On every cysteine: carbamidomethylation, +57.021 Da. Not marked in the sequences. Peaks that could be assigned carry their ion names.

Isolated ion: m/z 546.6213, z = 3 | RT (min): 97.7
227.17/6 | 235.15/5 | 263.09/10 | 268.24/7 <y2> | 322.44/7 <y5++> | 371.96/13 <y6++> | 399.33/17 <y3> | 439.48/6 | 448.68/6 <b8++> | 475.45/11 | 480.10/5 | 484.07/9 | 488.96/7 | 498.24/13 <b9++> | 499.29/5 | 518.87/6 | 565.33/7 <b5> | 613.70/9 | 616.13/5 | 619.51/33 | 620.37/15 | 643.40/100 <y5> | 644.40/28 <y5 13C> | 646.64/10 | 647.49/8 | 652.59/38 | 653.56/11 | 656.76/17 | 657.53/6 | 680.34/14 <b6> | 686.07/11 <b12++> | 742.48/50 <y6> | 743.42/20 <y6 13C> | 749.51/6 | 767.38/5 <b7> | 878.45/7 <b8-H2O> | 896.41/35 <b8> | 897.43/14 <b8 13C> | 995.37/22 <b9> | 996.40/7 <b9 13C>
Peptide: GK(+8)IEEDSEVLMMIK(+8) (confidence 0.99)
PTMs: a heavy SILAC label on K2 and a heavy SILAC label on K14
Formula: C57[13C]12H120N12[15N]4O24S2
Calculated mass: 1636.8387 Da
Intensity explained: 63%
Cleavages seen: 7 of 13
Source protein: Protein CutA (CUTA, O60888)
Species: Homo sapiens
Observed mass: 1636.842 Da

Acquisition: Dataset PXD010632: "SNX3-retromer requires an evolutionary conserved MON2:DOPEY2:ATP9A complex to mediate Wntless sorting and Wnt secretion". Sample from Homo sapiens. Conditions of this sample: strain: RPE-1; material: cell lysate; extract: GFP nanotrap immunoprecipitation; silac channels: GFP (light), GFP-SNX3 (medium), GFP-SNX12 (heavy). Digestion was done with trypsin. MS2 spectra: CID, acquired on LTQ Orbitrap Velos. Fragment masses are of low resolution, good to about 0.5 m/z.